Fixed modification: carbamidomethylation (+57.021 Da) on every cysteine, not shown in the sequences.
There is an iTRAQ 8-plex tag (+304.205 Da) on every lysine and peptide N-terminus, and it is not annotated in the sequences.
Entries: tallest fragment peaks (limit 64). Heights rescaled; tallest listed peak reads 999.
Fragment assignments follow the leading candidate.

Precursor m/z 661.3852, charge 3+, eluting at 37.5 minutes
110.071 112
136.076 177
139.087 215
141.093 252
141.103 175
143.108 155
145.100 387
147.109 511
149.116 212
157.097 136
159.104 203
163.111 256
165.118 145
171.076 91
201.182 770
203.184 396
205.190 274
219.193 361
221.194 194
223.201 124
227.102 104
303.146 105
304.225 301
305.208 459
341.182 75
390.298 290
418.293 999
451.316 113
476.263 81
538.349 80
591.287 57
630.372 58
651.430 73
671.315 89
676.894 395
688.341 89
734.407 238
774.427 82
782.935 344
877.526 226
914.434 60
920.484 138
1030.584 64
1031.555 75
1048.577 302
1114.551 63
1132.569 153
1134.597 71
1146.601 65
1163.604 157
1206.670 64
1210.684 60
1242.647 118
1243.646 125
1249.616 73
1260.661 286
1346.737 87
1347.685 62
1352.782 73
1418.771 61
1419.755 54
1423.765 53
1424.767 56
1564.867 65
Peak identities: 451.316 (y1), 538.349 (y2), 651.430 (y3), 877.526 (y5), 1352.782 (y9), 676.894 (y9^2), 734.407 (y10^2), 1564.867 (y11), 782.935 (y11^2), 418.293 (b1), 630.372 (b3), 774.427 (y11-NH3^2), 390.298 (a1), 476.263 (internal GVYR), 688.341 (internal PN[+0.9840]GVYR), 136.076 (immonium Y)
Putative IDs: {"IPN[+0.9840]GVYRPELSK": "99%"}
Modifications: deamidation on N3
Formula: C76[13C]14H148N22[15N]2O25
Taxon: Capra hircus

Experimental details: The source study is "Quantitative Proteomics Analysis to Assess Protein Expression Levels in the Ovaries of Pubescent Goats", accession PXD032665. The sample was taken from Capra hircus. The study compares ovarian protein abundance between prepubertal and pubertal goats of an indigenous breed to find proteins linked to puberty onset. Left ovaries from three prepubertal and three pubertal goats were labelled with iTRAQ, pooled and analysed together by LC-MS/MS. Sample conditions: strain: Anhui white goat; material: ovary; itraq mix: prepubertal and pubertal ovaries. Peptides were produced with trypsin as the protease. Data were collected on Q Exactive HF.